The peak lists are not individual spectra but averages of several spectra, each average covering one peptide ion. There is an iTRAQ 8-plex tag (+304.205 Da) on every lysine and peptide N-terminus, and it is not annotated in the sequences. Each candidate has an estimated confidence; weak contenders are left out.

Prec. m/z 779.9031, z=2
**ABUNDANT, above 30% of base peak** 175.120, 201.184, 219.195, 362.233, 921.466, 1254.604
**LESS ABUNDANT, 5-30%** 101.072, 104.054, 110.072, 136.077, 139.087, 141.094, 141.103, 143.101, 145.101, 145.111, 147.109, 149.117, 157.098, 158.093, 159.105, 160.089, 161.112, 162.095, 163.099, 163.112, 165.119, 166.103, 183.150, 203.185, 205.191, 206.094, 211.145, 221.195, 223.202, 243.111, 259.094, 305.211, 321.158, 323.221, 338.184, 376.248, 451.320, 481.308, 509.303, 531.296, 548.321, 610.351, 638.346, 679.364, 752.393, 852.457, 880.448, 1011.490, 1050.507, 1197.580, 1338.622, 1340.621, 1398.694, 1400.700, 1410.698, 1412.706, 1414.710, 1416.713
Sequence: GFEGGQMPLYR (0.99)
Elemental formula: C63[13C]7H107N18[15N]O19S
Explained intensity: 38%
Bond coverage: 8 of 10
Protein match: Large ribosomal subunit protein uL15 (rplO, P02413)
Order not shown by the fragments: P8-L9
Peaks accounted for:
175.120 y1
338.184 y2
548.321 y4
679.364 y5
921.466 y8
1050.507 y9
1197.580 y10
362.233 b1
509.303 b2
638.346 b3
752.393 b5
880.448 b6
1011.490 b7
158.093 y1-NH3
321.158 y2-NH3
531.296 y4-NH3
481.308 a2
610.351 a3
852.457 a6
243.111 GGQ internal
101.072 Imm-Q
104.054 Imm-M
136.077 Imm-Y
305.211 cleaved tag

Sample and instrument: The sample was prepared from Escherichia coli. Fragmentation | HCD.